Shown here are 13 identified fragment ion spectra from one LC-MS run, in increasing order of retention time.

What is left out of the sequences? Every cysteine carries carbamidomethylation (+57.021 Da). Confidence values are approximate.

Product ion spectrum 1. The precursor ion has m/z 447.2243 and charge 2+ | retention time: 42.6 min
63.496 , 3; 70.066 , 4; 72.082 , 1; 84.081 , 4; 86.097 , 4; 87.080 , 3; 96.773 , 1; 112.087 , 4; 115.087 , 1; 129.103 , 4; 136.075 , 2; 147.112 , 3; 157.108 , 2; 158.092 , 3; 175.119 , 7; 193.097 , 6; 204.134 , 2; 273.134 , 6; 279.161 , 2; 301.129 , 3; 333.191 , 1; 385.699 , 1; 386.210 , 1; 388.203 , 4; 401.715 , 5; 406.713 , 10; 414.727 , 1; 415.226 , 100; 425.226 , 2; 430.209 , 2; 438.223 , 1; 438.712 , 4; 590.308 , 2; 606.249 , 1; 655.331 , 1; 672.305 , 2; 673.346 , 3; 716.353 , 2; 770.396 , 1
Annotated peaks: imm(L/I) (86.097) | imm(R-NH3) (112.087) | y1-H2O (157.108) | y1-NH3 (158.092) | y1 (175.119) | precursor-CH4SO++ (415.226) | precursor-H2O++ (438.223) | precursor-NH3++ (438.712) | y5 (590.308) | b5 (606.249) | b6-CH4SO (655.331) | y6-CH4SO (673.346)
Leading candidate: RM[Oxidation]AACLR
How sure: 90%
Alternative assignments: -
Theoretical neutral mass: 892.4371 Da
Order not fixed by the main ion series: R1-M2, A3-C5

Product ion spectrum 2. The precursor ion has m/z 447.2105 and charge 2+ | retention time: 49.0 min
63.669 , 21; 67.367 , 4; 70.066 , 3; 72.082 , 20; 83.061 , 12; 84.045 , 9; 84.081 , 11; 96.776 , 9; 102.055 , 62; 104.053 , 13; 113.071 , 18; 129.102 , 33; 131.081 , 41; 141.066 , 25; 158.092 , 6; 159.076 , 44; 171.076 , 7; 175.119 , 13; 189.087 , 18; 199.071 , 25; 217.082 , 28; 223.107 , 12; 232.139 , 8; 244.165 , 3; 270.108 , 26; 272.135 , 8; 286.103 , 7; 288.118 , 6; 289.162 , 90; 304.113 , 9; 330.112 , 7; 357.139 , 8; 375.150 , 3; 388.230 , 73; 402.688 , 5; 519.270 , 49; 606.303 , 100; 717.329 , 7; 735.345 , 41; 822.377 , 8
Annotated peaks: imm(V) (72.082) | imm(E-H2O) (84.045) | imm(E) (102.055) | imm(M) (104.053) | a2 (131.081) | b2-H2O (141.066) | y1-NH3 (158.092) | b2 (159.076) | y1 (175.119) | internal-SE-CO (189.087) | internal-SE-H2O (199.071) | internal-SE (217.082) | y2 (232.139) | b3-H2O (270.108) | y3-NH3 (272.135) | internal-SES-H2O (286.103) | b3 (288.118) | y3 (289.162) | internal-SES (304.113) | b4-H2O (357.139) | b4 (375.150) | y4 (388.230) | y8-H2O++ (402.688) | y5 (519.270) | y6 (606.303) | y7-H2O (717.329) | y7 (735.345) | y8 (822.377)
Leading candidate: ASESMVGGR
How sure: 99%
Alternative assignments: -
Theoretical neutral mass: 892.4073 Da
Order not fixed by the main ion series: none

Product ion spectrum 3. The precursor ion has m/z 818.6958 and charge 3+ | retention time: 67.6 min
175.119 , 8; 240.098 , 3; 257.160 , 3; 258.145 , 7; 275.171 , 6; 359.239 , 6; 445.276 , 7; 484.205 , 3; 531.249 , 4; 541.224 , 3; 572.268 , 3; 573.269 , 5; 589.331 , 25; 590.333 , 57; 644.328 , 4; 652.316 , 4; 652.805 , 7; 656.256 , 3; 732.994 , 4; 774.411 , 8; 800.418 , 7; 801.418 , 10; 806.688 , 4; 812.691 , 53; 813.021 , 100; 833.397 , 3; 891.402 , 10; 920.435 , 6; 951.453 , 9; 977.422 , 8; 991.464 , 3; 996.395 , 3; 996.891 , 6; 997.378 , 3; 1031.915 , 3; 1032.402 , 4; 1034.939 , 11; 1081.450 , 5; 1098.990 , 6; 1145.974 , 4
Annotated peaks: b2-H2O (240.098) | y2-H2O (257.160) | y2-NH3 (258.145) | y2 (275.171) | y4 (445.276) | b4-NH3 (484.205) | b5-NH3 (541.224) | y11++ (652.316) | b6-NH3 (656.256) | y19+++ (732.994) | precursor-H2O+++ (812.691) | precursor-NH3+++ (813.021) | y15++ (891.402) | y17++ (977.422) | b17-H2O++ (996.395) | b17-NH3++ (996.891) | b18-H2O++ (1031.915) | b18-NH3++ (1032.402) | y18++ (1034.939) | b19-H2O++ (1081.450) | y19++ (1098.990) | b20-NH3++ (1145.974)
Leading candidate: QEKDGDFSEDQSRDEQDAVQK
How sure: 90%
Alternative assignments: -
Theoretical neutral mass: 2453.0579 Da
Order not fixed by the main ion series: Q1-E2, G5-D6, F7-D10, Q11-D17, A18-V19, Q20-K21

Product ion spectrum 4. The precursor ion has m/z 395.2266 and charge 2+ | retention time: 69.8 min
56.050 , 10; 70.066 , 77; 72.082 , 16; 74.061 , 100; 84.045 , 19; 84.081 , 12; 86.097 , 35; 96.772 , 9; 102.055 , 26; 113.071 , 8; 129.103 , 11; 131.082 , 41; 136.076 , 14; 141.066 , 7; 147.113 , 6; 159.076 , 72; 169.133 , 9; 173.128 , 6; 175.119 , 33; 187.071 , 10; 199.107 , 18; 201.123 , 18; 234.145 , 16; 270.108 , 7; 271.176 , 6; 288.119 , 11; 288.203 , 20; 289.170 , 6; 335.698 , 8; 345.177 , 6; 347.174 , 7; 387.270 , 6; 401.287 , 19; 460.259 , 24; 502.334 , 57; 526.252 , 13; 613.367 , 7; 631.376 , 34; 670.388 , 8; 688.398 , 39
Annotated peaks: a1 (74.061) | imm(E-H2O) (84.045) | imm(L/I) (86.097) | imm(E) (102.055) | a2 (131.082) | b2-H2O (141.066) | b2 (159.076) | y1 (175.119) | internal-GE (187.071) | b3-H2O (270.108) | y2-NH3 (271.176) | b3 (288.119) | y2 (288.203) | y6-H2O++ (335.698) | y3 (401.287) | y4 (502.334) | y5-H2O (613.367) | y5 (631.376) | y6-H2O (670.388) | y6 (688.398)
Leading candidate: TGETLLR
How sure: 99%
Alternative assignments: -
Theoretical neutral mass: 788.4392 Da
Order not fixed by the main ion series: none

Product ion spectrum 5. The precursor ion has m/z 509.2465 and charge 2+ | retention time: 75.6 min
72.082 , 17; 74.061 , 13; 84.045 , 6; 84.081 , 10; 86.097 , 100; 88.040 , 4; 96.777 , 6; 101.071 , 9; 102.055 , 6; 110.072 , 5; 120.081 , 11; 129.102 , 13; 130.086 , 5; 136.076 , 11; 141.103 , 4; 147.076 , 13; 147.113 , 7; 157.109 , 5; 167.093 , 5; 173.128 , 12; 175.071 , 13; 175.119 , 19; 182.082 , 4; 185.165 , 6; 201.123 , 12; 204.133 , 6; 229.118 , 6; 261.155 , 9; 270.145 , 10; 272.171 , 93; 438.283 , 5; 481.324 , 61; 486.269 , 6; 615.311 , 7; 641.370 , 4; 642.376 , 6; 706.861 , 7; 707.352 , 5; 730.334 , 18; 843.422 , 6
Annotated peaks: imm(V) (72.082) | imm(E-H2O) (84.045) | imm(L/I) (86.097) | imm(D) (88.040) | imm(E) (102.055) | a2 (147.076) | y1-H2O (157.109) | internal-SL-CO (173.128) | b2 (175.071) | y1 (175.119) | internal-SL (201.123) | internal-LD (229.118) | b3-H2O (270.145) | y2 (272.171) | y4 (486.269) | y5 (615.311) | y6 (730.334) | y7 (843.422)
Leading candidate: SSLDEVDPR
How sure: 99%
Alternative assignments: -
Theoretical neutral mass: 1016.4775 Da
Order not fixed by the main ion series: V6-D7

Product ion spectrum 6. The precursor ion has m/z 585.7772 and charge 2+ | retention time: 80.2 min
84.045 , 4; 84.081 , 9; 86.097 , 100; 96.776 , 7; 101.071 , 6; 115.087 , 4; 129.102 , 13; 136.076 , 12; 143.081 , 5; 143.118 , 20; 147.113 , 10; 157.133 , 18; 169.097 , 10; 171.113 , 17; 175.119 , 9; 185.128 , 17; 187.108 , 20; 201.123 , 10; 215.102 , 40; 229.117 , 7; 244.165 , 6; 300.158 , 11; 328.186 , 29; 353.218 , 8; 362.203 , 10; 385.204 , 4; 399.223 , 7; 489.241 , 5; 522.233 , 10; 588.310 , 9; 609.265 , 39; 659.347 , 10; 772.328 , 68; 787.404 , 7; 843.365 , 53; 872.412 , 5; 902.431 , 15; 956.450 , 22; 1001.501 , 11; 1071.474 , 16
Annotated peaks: imm(Q-NH3) (84.045) | imm(K-NH3) (84.081) | imm(L/I) (86.097) | imm(Q) (101.071) | y1-H2O (129.102) | imm(Y) (136.076) | y1 (147.113) | internal-LA-CO (157.133) | internal-LA (185.128) | a2 (187.108) | internal-DL-CO (201.123) | b2 (215.102) | internal-DL (229.117) | b3 (328.186) | y3 (362.203) | b4 (399.223) | y4 (522.233) | y5 (609.265) | y6 (772.328) | y7 (843.365) | y8 (956.450) | y9 (1071.474)
Leading candidate: VDLAYSCSQK
How sure: 99%
Alternative assignments: -
Theoretical neutral mass: 1169.5387 Da
Order not fixed by the main ion series: S8-Q9

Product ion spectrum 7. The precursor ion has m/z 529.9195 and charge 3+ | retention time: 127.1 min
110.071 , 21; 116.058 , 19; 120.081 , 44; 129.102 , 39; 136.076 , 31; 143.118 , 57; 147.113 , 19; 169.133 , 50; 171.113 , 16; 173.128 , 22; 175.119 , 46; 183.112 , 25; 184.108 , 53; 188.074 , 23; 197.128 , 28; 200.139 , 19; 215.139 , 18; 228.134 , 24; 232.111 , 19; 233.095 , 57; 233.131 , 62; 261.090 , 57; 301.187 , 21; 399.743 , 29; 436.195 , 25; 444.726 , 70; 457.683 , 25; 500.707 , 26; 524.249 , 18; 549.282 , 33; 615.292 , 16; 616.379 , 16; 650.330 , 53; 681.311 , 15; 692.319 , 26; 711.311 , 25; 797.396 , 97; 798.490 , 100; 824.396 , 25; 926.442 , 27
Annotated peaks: imm(H) (110.071) | imm(F) (120.081) | y1 (175.119) | a2 (200.139) | b2 (228.134) | y10++ (615.292) | y5 (711.311) | y6 (824.396)
Leading candidate: QVMGNPHLMEFER
How sure: 90%
Alternative assignments: -
Theoretical neutral mass: 1586.7334 Da
Order not fixed by the main ion series: Q1-V2, G4-H7, M9-E12

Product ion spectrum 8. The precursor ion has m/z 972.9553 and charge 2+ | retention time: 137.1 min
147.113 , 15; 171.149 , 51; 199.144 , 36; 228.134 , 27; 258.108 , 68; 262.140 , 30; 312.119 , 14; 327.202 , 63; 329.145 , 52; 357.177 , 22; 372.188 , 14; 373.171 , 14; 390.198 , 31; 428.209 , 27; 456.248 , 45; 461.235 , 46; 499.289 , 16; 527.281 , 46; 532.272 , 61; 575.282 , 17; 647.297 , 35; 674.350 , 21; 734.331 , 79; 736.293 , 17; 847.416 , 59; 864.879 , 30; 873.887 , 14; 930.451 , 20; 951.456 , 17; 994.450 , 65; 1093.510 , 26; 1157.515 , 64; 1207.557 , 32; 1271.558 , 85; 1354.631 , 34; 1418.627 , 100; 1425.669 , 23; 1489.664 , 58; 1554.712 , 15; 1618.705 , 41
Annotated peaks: y1 (147.113) | a2 (171.149) | b2 (199.144) | internal-VQ (228.134) | internal-QE (258.108) | y2 (262.140) | b3 (327.202) | internal-QEA (329.145) | internal-VQE (357.177) | y3-H2O (372.188) | y3-NH3 (373.171) | y3 (390.198) | b4 (456.248) | y4 (461.235) | a5 (499.289) | b5 (527.281) | y5 (532.272) | y6 (647.297) | b6 (674.350) | y7 (734.331) | y8 (847.416) | y15-H2O++ (864.879) | y15++ (873.887) | y9-CH4SO (930.451) | b8 (951.456) | y9 (994.450) | y10-CH4SO (1093.510) | y10 (1157.515) | y11-CH4SO (1207.557) | y11 (1271.558) | y12-CH4SO (1354.631) | y12 (1418.627) | y13-CH4SO (1425.669) | y13 (1489.664) | y14-CH4SO (1554.712) | y14 (1618.705)
Leading candidate: VVQEAFNYM[Oxidation]LSDAAQDK
How sure: 99%
Alternative assignments: -
Theoretical neutral mass: 1943.8935 Da
Order not fixed by the main ion series: none

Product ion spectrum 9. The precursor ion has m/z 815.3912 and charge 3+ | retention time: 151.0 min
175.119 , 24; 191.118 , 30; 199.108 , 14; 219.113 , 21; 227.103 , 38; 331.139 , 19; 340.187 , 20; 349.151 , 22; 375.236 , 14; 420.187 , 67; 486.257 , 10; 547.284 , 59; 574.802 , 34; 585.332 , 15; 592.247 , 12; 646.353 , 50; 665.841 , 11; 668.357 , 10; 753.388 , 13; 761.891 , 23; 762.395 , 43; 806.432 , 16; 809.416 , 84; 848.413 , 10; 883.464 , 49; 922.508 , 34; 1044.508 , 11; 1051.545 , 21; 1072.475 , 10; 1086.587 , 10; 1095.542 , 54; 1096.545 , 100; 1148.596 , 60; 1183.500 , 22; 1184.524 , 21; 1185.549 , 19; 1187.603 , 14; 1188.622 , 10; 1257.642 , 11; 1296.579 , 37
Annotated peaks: y1 (175.119) | a2 (191.118) | internal-PE-CO (199.108) | b2 (219.113) | internal-PE (227.103) | internal-LPE (340.187) | y3 (375.236) | y5 (547.284) | y10++ (574.802) | b10++ (592.247) | y6 (646.353) | y7 (809.416) | y8 (922.508) | y9 (1051.545) | y10 (1148.596) | b10 (1183.500) | b11 (1296.579)
Leading candidate: AFETEQM[Oxidation]KSDLPEIYVGDTVR
How sure: 99%
Alternative assignments: -
Theoretical neutral mass: 2443.1577 Da
Order not fixed by the main ion series: A1-F2, E3-D10, G17-D18, T19-V20

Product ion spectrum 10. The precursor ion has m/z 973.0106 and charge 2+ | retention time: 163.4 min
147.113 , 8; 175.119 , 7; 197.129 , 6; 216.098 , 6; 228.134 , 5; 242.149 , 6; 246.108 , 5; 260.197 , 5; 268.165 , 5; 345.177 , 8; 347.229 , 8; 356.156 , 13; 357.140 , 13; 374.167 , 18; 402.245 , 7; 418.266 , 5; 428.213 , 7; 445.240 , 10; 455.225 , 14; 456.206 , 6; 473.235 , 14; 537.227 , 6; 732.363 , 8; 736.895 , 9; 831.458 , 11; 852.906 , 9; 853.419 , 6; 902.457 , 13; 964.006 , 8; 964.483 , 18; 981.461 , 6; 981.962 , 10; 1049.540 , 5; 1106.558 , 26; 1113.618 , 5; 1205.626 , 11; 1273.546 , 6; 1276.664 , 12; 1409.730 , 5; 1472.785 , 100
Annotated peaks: y1 (175.119) | internal-VP (197.129) | b2 (216.098) | internal-QV (228.134) | internal-SSA (246.108) | internal-AVP (268.165) | internal-SSAV (345.177) | b4-H2O (356.156) | b4-NH3 (357.140) | b4 (374.167) | y3 (402.245) | a5 (445.240) | b5-H2O (455.225) | b5-NH3 (456.206) | b5 (473.235) | y7 (732.363) | y15++ (736.895) | precursor-H2O++ (964.006) | y10 (1049.540) | y11 (1106.558) | y12 (1205.626) | y13 (1276.664) | y15 (1472.785)
Leading candidate: QSSAVPVAVGFGISGADQVR
How sure: 99%
Alternative assignments: -
Theoretical neutral mass: 1944.0065 Da
Order not fixed by the main ion series: Q1-S2, S3-A4, P6-V7, F11-I13, S14-D17, Q18-V19

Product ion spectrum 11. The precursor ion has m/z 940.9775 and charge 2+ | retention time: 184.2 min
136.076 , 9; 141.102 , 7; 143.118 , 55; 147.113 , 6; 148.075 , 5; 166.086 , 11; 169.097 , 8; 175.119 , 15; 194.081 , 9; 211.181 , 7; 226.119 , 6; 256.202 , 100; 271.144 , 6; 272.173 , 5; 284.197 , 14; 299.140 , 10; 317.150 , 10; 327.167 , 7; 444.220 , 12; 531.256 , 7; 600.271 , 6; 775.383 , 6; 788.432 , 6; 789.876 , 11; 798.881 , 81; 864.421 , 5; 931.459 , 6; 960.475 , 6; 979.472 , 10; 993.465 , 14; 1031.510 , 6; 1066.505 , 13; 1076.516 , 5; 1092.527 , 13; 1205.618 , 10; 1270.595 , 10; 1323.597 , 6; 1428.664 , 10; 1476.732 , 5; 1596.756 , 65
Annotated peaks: imm(Y) (136.076) | y1 (175.119) | b5-H2O (444.220) | y7 (864.421) | y8 (993.465) | y9 (1092.527) | y10 (1205.618) | y13 (1476.732)
Leading candidate: YGLAGDVLVEETSPFQR
How sure: 90%
Alternative assignments: -
Theoretical neutral mass: 1879.9316 Da
Order not fixed by the main ion series: Y1-A4, G5-V7, E11-Q16

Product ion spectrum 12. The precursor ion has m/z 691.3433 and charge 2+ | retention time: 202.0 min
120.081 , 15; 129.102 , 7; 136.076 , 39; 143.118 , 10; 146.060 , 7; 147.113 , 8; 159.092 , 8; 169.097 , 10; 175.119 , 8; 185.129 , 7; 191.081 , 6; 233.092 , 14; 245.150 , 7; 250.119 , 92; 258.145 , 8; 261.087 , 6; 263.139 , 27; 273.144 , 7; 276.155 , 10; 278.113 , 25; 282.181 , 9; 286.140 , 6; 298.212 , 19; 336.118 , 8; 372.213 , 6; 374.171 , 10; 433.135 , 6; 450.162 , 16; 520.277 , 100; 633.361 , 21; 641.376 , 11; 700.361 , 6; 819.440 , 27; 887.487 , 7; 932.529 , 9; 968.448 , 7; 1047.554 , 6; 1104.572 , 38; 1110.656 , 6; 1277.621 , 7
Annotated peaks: imm(F) (120.081) | y1-H2O (129.102) | imm(Y) (136.076) | y1 (147.113) | imm(W) (159.092) | a2 (250.119) | y2-H2O (258.145) | b2-NH3 (261.087) | y2 (276.155) | b2 (278.113) | internal-GDI (286.140) | internal-YGD (336.118) | internal-PFE (374.171) | b4-NH3 (433.135) | b4 (450.162) | y4 (520.277) | y5 (633.361) | y6 (819.440) | y7 (932.529) | y8 (1047.554) | y9 (1104.572)
Leading candidate: NYGDIWLPFEK
How sure: 99%
Alternative assignments: -
Theoretical neutral mass: 1380.6714 Da
Order not fixed by the main ion series: N1-Y2, P8-F9

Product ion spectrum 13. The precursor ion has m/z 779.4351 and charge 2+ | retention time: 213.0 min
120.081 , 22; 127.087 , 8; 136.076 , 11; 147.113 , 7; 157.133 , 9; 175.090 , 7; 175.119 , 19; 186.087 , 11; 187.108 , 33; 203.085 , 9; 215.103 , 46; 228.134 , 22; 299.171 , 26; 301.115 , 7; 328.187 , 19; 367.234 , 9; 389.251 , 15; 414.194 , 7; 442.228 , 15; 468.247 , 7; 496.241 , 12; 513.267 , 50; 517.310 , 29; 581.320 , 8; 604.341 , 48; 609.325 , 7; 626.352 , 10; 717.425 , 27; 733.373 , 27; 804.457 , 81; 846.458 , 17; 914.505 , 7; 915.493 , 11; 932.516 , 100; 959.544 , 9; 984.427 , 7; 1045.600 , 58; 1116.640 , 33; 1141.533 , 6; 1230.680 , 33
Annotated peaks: y1 (175.119) | internal-NA (186.087) | a2 (187.108) | b2 (215.103) | internal-LN (228.134) | internal-LNA (299.171) | b3 (328.187) | y3 (389.251) | b4 (442.228) | b5-NH3 (496.241) | b5 (513.267) | y5 (517.310) | y6 (604.341) | b6-NH3 (609.325) | b6 (626.352) | y7 (717.425) | y8 (804.457) | y9-H2O (914.505) | y9-NH3 (915.493) | y9 (932.516) | y10 (1045.600) | y11 (1116.640) | y12 (1230.680)
Leading candidate: DVLNALQSLSGATLR
How sure: 99%
Alternative assignments: -
Theoretical neutral mass: 1556.8522 Da
Order not fixed by the main ion series: D1-V2, G11-A12, T13-L14

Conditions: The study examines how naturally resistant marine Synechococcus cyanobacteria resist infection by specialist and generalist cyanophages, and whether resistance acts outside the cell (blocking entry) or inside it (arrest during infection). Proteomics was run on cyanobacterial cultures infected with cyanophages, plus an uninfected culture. Recorded for this sample: organism: Synechococcus; treatment: cyanophage infection. Digested with trypsin. MS instrument: Q Exactive | fragmentation: HCD.